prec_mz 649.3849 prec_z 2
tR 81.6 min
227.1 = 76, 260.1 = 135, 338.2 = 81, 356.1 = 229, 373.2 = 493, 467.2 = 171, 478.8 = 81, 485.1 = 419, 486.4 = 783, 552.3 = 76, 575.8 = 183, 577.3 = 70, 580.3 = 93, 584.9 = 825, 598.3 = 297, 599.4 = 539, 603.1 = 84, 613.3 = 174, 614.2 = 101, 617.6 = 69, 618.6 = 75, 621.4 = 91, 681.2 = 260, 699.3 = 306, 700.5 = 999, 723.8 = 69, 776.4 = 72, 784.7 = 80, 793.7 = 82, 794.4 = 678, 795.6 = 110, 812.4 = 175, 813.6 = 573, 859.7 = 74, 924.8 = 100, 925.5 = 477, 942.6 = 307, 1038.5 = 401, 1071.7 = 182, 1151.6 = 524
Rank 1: (fo)-TPEELTLLLIK
Est. probability: 90%
Other contenders: none in contention
Modifications: formylation on the N-terminus
Formula: C60H104N12O19
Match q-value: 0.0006
Order not fixed by the main ion series: none
Marked peaks:
227.1 = 76 b_2, 260.1 = 135 y_2, 338.2 = 81 b_3-H2O, 356.1 = 229 b_3, 373.2 = 493 y_3, 467.2 = 171 b_4-H2O, 478.8 = 81 ?, 485.1 = 419 b_4, 486.4 = 783 y_4, 552.3 = 76 ?, 575.8 = 183 ?, 577.3 = 70 ?, 580.3 = 93 b_5-H2O, 584.9 = 825 y_10++, 598.3 = 297 b_5, 599.4 = 539 y_5, 603.1 = 84 ?, 613.3 = 174 ?, 614.2 = 101 ?, 617.6 = 69 ?, 618.6 = 75 ?, 621.4 = 91 ?, 681.2 = 260 b_6-H2O, 699.3 = 306 b_6, 700.5 = 999 y_6, 723.8 = 69 ?, 776.4 = 72 ?, 784.7 = 80 ?, 793.7 = 82 ?, 794.4 = 678 b_7-H2O, 795.6 = 110 ?, 812.4 = 175 b_7, 813.6 = 573 y_7, 859.7 = 74 ?, 924.8 = 100 ?, 925.5 = 477 b_8, 942.6 = 307 y_8, 1038.5 = 401 b_9, 1071.7 = 182 y_9, 1151.6 = 524 b_10

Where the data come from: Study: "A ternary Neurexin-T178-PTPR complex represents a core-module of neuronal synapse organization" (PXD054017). Organisms in this study: Mus musculus and Rattus norvegicus. Conditions of this sample: material: brain membrane fraction; treatment: affinity purification with anti-RTN4R; method: Orbitrap Elite, CID top10. Digestion: trypsin. Fragments were measured at unit resolution, so match them within 0.5 m/z.